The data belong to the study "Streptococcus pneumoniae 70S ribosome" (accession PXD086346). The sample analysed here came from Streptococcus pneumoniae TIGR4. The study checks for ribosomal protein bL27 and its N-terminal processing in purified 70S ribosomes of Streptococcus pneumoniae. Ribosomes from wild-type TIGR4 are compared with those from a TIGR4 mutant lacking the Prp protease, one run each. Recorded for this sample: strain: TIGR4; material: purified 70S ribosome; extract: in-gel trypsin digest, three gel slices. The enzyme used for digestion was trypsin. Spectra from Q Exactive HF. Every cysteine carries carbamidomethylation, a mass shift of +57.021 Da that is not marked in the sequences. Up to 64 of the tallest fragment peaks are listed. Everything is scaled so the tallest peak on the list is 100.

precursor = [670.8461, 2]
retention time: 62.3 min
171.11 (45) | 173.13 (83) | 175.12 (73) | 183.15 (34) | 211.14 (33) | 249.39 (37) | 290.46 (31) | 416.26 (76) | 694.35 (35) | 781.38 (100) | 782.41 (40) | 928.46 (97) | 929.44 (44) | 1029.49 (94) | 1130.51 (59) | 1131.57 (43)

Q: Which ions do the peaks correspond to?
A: y1 +R = 175.12 | y3 +QL = 416.26 | y5 +YD = 694.35 | y6 +S = 781.38 | y7 +F = 928.46 | y8 +T = 1029.49 | b2 +LP = 211.14 | a2 = 183.15

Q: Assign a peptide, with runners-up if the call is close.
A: {"LPTTFSYDQLR": 0.99}